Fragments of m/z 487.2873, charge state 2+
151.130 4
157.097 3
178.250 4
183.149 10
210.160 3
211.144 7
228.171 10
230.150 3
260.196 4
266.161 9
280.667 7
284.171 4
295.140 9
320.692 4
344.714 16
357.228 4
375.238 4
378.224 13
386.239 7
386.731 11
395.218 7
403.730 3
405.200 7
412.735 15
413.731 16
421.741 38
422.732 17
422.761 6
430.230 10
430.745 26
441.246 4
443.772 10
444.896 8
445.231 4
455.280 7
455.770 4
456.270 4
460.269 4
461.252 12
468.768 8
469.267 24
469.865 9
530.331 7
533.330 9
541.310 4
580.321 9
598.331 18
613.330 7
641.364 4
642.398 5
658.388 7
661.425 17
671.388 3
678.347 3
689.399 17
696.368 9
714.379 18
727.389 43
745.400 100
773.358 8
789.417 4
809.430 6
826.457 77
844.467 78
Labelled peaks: 260.196 [y2]; 533.330 [y5]; 661.425 [y6]; 443.772 [y8(2+)]; 441.246 [b4]; 613.330 [b6]; 714.379 [b7]; 421.741 [b8(2+)]; 386.239 [y7-18(2+)]; 386.731 [y7-17(2+)]; 295.140 [b3-18]; 696.368 [b7-18]; 412.735 [b8-18(2+)]; 157.097 [a2]
Candidate sequences:
1. SPQKATTKL 0.99
Mods: none | Molecular formula: C42H76N12O14 | Theoretical neutral mass: 972.5604 Da | Share of listed intensity explained: 19% | Backbone bonds with an ion: 6 of 8 | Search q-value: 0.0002 | Species: Homo sapiens | Neutral mass: 972.560 Da | Order not shown by the fragments: P2-Q3, A5-T6

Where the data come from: Species: Homo sapiens. Sample conditions: material: CD34-enriched hematopoietic progenitor cells from mobilized blood; clinical group: benign (no hematological malignancy); extract: HLA class I peptides (W6/32 immunoaffinity); method: nano-LC-MS/MS, Orbitrap Fusion Lumos, CID, positive. Enzyme: none (no digestion step). Precursor fragmentation: CID.